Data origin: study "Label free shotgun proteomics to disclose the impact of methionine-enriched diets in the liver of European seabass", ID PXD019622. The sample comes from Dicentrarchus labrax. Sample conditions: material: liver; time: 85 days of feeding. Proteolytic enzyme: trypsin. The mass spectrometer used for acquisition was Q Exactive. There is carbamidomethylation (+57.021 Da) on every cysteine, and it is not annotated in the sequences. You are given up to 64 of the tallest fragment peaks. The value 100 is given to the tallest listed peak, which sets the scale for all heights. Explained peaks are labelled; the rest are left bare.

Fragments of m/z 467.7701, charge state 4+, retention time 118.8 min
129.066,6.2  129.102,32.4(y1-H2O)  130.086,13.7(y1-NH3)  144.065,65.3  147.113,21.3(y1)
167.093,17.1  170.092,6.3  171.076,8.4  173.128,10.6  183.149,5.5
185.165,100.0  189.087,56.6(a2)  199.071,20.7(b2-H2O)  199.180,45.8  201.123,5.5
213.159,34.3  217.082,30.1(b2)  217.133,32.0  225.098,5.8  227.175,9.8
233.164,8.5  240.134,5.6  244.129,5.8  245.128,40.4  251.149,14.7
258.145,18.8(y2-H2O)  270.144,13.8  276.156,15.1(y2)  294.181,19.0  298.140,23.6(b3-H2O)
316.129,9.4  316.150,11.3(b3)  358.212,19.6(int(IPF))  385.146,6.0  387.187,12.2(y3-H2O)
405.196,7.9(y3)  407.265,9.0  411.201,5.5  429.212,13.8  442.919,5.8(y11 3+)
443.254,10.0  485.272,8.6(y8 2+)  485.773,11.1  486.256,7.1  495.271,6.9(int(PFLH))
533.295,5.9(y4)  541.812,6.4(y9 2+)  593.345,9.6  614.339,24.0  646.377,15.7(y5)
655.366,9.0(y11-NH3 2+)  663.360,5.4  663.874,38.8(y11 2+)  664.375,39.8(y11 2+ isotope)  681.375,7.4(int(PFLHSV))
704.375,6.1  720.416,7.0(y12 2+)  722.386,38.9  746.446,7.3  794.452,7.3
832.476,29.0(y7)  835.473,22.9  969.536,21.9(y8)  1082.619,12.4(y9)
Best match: DTVIIPFLHSVLKEEK 99%
Mods: none; Formula: C87H142N20O25; Monoisotopic mass: 1867.0455 Da; Precursor error: +3.1 ppm; Protein: Cytochrome P450 2G1 (LOC127363091, A0A8C4ENN1); Location: 386-401; Residues the ladder does not order: D1-T2, P6-F7, S10-V11